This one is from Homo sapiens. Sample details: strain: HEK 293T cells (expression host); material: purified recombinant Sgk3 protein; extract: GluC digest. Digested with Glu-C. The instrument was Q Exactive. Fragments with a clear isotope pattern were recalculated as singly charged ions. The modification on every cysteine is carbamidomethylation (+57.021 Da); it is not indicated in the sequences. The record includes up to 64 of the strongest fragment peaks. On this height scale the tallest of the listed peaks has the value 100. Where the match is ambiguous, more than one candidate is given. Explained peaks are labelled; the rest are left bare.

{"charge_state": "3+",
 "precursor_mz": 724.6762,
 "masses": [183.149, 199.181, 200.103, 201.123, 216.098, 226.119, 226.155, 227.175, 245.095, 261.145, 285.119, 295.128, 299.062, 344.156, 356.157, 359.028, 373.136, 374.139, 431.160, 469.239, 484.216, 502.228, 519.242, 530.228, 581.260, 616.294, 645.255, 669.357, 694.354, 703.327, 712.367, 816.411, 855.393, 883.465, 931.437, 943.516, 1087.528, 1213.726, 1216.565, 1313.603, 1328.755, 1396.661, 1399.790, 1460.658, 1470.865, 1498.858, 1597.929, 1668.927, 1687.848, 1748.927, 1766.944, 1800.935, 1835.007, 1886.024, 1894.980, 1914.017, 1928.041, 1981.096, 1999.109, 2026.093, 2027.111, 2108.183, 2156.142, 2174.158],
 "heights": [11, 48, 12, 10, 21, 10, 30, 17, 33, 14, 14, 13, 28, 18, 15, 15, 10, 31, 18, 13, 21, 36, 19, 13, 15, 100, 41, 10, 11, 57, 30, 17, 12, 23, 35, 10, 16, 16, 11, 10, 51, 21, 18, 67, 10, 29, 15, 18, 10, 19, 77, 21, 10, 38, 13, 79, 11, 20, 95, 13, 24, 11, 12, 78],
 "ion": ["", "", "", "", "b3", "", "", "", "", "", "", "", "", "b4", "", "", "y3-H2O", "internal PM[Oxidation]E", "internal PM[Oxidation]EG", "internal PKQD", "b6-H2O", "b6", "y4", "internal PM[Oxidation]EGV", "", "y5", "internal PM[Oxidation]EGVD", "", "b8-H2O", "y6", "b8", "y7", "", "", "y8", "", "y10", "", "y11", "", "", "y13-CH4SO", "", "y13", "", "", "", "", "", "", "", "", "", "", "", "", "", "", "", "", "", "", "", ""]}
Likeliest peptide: SGAQSAPLPM[Oxidation]EGVDISPKQDE [99%]
PTMs: oxidation on M10
Chemical formula: C90H146N24O36S
Theoretical neutral mass: 2171.0052 Da
Bond coverage: 11 of 20
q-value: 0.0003
Organism: Homo sapiens
Residues whose order the peaks leave open: S1-A3, S5-A6, P7-L8, P9-M10, G12-V13, K18-E21